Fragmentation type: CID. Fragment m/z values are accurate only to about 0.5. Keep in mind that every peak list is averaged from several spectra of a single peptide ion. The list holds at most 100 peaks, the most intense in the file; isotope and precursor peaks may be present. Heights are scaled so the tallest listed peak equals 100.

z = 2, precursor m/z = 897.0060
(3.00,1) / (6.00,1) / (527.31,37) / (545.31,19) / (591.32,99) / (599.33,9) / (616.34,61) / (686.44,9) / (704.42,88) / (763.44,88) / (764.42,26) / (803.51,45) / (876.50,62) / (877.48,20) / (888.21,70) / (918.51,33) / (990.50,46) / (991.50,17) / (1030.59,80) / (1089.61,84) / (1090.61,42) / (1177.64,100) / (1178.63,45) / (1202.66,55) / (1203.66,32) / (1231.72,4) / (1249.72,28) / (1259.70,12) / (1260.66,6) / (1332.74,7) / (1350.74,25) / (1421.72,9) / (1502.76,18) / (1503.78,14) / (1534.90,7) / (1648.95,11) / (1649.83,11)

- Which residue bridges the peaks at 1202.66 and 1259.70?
  The peaks are 57.04 apart, matching glycine (G) with residue mass 57.02.

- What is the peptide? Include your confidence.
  {"[+144.1021]-DLATAFLNVLGNEK[+144.1021]": "firm, 99%"}

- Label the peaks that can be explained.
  [(591.32, "y4"), (704.42, "y5 +L"), (803.51, "y6 +V"), (1030.59, "y8 +LN"), (1177.64, "y9 +F"), (545.31, "b4"), (616.34, "b5 +A"), (763.44, "b6 +F"), (876.50, "b7 +L"), (990.50, "b8 +N"), (1089.61, "b9 +V"), (1202.66, "b10 +L"), (1259.70, "b11 +G"), (1502.76, "b13 +NE"), (686.44, "y5-18"), (1332.74, "y11-17"), (527.31, "b4-18"), (599.33, "b5-17"), (888.21, "p-18^2"), (764.42, "b6+i"), (877.48, "b7+i"), (991.50, "b8+i"), (1090.61, "b9+i"), (1178.63, "y9+i"), (1203.66, "b10+i"), (1260.66, "b11+i"), (1503.78, "b13+i")]

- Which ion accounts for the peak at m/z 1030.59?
  m/z 1030.59, ion y8, the last 8 residues (LNVLGNEK), charge 1+.

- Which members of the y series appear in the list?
  y4, y5, y6, y8 and y9.